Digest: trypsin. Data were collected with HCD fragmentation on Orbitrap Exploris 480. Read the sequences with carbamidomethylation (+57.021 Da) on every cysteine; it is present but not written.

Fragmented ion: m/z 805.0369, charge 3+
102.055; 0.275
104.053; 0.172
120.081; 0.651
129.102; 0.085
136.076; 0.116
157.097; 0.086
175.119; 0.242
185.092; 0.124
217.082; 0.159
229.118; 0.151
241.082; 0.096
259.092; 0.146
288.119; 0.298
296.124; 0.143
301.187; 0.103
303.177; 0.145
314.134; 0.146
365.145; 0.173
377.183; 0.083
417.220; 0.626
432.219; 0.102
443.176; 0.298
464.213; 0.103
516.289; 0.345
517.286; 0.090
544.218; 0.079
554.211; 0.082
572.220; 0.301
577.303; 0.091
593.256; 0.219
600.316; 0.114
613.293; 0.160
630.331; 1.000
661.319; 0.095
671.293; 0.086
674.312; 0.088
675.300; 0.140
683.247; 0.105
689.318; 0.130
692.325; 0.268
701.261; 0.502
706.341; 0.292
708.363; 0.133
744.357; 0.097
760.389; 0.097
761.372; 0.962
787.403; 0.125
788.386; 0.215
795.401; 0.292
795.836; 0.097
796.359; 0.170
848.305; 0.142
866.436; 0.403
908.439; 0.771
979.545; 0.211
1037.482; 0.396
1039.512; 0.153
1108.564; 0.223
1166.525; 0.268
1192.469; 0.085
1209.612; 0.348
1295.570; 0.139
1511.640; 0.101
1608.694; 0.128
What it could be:
1) IDLSNYVPSEEEEFMNVNQR	99%
Modified residues: none | Molecular formula: C103H157N27O38S | Precursor error: -0.6 ppm | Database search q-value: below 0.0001 | Stretches of unproven order: I1-D2, L3-Y6, S9-E10
Labelled peaks: [(102.055, "imm. E"), (104.053, "imm. M"), (120.081, "imm. F"), (136.076, "imm. Y"), (157.097, "int PS-CO"), (175.119, "y(1)"), (185.092, "int PS"), (229.118, "b(2)"), (241.082, "int EE-H2O"), (259.092, "int EE"), (296.124, "int PSE-H2O"), (303.177, "y(2)"), (314.134, "int PSE"), (365.145, "int SNY"), (377.183, "int NYV"), (417.220, "y(3)"), (443.176, "int PSEE"), (464.213, "int SNYV"), (516.289, "y(4)"), (572.220, "int PSEEE"), (630.331, "y(5)"), (689.318, "b(6)-NH3"), (701.261, "int PSEEEE"), (706.341, "b(6)"), (761.372, "y(6)"), (787.403, "b(7)-H2O"), (788.386, "b(7)-NH3"), (908.439, "y(7)"), (1037.482, "y(8)"), (1166.525, "y(9)"), (1295.570, "y(10)"), (1511.640, "y(12)"), (1608.694, "y(13)")]
Likely also present: SEALTELASYLGEAR, 2+, precursor 805.40. Ions: b(2) 217.082, b(3) 288.119, y(4) 432.219, y(6) 708.363, y(7) 795.401, y(8) 866.436, y(10) 1108.564, y(11) 1209.612